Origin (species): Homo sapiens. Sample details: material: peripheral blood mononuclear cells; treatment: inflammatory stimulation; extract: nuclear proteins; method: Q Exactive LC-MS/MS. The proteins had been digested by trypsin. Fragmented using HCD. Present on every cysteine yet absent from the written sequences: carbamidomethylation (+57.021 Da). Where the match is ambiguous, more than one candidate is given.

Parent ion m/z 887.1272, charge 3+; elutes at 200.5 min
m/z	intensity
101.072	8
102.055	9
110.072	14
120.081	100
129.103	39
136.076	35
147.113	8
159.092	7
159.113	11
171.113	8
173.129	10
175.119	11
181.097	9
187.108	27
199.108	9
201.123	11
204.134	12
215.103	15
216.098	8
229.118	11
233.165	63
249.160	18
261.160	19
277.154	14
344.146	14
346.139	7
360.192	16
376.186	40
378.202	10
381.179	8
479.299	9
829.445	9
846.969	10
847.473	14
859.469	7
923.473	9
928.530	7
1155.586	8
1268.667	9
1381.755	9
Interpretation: FIDVEFSEPTIILFEREDFKGK [90%]
Elemental formula: C125H187N27O37; Precursor mass error: +0.6 ppm; Bond coverage: 9 of 21; Source protein: Beta/gamma crystallin domain-containing protein 1 (CRYBG1, Q9Y4K1); Residues: 1902-1923; Species: Homo sapiens; Observed mass: 2658.360 Da
Annotation: y1 (147.11), y2 (204.13), y4 (479.30), y9 (1155.59), y10 (1268.67), y11 (1381.76), y14++ (846.97), b2 (261.16), b3 (376.19), y1-H2O (129.10), y2-NH3 (187.11), a2 (233.17), PT-CO internal (171.11), PT-H2O internal (181.10), PT internal (199.11), ID-CO internal (201.12), DV internal (215.10), ID internal (229.12), DVE internal (344.15), imm E (102.06), imm F (120.08), y14++ M+1 (847.47)